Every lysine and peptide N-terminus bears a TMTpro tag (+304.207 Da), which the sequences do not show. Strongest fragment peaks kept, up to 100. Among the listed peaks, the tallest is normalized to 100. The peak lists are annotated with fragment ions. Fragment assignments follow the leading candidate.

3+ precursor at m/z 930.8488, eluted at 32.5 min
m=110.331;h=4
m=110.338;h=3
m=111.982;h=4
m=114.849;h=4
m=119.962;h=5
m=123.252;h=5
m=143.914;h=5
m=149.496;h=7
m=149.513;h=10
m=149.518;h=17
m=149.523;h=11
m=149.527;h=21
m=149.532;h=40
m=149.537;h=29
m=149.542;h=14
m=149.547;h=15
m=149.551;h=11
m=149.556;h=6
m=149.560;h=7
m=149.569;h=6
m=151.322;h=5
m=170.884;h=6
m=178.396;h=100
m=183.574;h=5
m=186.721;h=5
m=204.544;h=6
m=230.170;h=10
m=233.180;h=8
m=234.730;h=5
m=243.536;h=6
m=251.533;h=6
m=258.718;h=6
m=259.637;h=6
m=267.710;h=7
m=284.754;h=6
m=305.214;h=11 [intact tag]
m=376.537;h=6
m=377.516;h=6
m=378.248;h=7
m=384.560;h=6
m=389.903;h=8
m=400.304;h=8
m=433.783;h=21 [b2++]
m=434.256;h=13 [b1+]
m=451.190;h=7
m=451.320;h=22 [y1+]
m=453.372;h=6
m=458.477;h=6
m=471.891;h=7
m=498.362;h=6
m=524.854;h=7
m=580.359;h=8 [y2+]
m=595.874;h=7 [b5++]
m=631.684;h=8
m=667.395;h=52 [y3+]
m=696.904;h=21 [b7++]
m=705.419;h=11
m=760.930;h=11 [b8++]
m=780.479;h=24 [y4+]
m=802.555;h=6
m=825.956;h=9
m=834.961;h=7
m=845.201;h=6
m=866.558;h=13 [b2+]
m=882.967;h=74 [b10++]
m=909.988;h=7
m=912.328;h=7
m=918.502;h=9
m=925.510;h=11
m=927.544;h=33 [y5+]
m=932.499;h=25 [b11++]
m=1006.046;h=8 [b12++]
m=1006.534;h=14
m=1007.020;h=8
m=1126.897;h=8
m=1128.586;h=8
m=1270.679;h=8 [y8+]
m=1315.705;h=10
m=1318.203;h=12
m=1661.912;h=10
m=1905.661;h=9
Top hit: EKPLNSDQEDVFISEK - 0.99
Modifications: only the fixed ones | Elemental formula: C105[13C]21H203N23[15N]6O40 | Precursor error: -0.8 ppm | Intensity explained: 35% | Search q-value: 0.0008 | Source protein: Eisosome protein SEG1 (SEG1, Q04279) | Taxon: Saccharomyces cerevisiae | Precursor neutral mass: 2789.525 Da

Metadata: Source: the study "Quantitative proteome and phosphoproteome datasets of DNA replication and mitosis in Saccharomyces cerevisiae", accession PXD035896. The biological source of the sample is Saccharomyces cerevisiae. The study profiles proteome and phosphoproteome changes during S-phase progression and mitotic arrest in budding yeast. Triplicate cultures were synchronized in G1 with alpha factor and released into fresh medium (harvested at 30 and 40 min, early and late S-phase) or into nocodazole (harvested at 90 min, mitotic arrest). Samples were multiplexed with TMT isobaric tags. Sample conditions: strain: W303; material: cells; genotype: wild type; medium: YEPD (yeast extract, peptone, glucose); method: TMT isobaric labelling. The digesting enzyme was trypsin. Fragmentation type: HCD.